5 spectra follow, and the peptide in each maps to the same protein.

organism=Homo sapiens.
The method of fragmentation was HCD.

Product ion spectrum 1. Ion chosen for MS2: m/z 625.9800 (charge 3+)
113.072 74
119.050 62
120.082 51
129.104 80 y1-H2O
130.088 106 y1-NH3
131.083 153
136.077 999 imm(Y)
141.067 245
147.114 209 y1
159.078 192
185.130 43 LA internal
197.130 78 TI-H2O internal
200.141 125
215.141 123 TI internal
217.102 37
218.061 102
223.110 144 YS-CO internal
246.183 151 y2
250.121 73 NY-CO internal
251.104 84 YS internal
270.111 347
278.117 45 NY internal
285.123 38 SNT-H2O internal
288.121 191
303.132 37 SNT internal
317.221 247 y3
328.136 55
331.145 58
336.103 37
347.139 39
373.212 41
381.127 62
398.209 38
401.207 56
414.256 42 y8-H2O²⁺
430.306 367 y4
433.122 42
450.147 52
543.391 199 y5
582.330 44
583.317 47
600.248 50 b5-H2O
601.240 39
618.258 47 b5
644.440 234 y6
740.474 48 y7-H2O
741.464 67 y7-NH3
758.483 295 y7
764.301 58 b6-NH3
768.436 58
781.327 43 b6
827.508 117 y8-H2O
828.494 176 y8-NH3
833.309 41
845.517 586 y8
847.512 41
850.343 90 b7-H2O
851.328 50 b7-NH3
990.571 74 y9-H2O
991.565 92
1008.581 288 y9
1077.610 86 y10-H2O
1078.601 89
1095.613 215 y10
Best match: TEIC(+57.02)NYSYSNTILAVK - 0.90; or TIEC(+57.02)NYSYSNTILAVK - 0.05
The order of two neighbouring residues is in doubt.

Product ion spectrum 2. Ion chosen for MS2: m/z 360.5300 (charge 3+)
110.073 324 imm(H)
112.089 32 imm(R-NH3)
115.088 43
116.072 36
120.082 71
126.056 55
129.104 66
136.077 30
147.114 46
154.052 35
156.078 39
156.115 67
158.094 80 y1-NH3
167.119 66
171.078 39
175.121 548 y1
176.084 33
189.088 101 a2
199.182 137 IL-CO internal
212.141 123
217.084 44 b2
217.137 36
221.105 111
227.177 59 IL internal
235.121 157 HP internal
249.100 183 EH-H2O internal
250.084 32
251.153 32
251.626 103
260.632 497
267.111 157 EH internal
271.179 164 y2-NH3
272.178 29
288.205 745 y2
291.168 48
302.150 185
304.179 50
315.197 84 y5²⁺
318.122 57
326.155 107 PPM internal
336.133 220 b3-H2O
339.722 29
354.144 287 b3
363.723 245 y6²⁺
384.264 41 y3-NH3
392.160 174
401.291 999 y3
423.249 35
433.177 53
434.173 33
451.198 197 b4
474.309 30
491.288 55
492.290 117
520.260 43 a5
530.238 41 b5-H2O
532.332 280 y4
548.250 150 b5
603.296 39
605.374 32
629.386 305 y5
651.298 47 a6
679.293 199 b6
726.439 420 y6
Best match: SEHPPMILR - 0.99

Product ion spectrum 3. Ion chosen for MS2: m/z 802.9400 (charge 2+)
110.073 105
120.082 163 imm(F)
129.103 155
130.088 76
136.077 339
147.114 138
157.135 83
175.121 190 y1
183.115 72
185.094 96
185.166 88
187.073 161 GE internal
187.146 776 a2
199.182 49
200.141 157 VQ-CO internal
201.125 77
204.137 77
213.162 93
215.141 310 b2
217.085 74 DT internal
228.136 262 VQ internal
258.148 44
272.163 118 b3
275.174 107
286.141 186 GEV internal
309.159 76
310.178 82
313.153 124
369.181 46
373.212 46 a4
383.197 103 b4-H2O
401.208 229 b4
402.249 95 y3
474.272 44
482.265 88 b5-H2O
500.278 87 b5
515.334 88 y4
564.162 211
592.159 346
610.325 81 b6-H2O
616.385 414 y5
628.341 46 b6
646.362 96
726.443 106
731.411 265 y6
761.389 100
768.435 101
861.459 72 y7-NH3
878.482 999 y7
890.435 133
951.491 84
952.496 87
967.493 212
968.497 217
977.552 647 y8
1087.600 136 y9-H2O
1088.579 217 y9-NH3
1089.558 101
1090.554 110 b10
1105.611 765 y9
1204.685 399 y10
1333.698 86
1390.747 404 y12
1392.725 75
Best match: TIGEVQVFDTINLR - 0.99

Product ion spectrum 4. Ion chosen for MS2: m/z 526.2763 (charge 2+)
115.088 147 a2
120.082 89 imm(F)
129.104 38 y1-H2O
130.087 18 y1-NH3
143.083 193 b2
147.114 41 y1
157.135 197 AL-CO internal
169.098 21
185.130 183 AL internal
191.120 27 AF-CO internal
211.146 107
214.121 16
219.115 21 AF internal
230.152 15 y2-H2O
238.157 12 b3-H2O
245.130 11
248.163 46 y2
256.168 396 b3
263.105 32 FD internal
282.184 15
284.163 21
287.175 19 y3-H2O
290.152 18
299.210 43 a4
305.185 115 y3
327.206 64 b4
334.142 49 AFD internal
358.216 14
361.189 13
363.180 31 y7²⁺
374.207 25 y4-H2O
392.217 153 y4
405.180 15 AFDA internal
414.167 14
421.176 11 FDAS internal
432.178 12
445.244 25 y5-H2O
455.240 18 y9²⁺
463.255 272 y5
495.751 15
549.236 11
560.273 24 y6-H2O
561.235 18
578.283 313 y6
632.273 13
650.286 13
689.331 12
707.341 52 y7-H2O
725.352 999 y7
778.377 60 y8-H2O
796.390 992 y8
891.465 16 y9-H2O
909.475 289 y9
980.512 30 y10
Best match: AALAFDASGTK - 0.99

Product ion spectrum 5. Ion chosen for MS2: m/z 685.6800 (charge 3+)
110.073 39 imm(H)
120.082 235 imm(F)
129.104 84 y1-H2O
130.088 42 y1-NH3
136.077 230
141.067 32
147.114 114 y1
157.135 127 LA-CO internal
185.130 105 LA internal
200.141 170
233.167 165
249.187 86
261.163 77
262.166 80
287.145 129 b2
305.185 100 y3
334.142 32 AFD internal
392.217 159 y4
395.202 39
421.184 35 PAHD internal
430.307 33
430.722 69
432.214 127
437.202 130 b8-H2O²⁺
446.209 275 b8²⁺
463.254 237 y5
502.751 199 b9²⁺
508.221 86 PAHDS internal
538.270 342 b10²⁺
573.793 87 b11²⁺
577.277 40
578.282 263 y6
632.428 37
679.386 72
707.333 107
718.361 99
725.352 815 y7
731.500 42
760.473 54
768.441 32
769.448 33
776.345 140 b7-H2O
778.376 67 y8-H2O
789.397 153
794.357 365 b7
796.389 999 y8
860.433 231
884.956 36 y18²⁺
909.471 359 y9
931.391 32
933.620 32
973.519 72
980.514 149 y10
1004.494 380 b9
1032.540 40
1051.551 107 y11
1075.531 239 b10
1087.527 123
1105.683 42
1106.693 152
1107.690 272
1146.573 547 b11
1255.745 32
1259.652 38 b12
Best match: (+42.01)-MIPAHDSPLAALAFDASGTK - 0.99

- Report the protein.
  WD repeat domain phosphoinositide-interacting protein 2 (WIPI2, Q9Y4P8).

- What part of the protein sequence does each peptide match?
  TEICNYSYSNTILAVK (108-123), TIGEVQVFDTINLR (180-193), MIPAHDSPLAALAFDASGTK (197-216), AALAFDASGTK (206-216), SEHPPMILR (444-452).

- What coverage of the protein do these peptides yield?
  13% coverage, from 59 of 454 residues.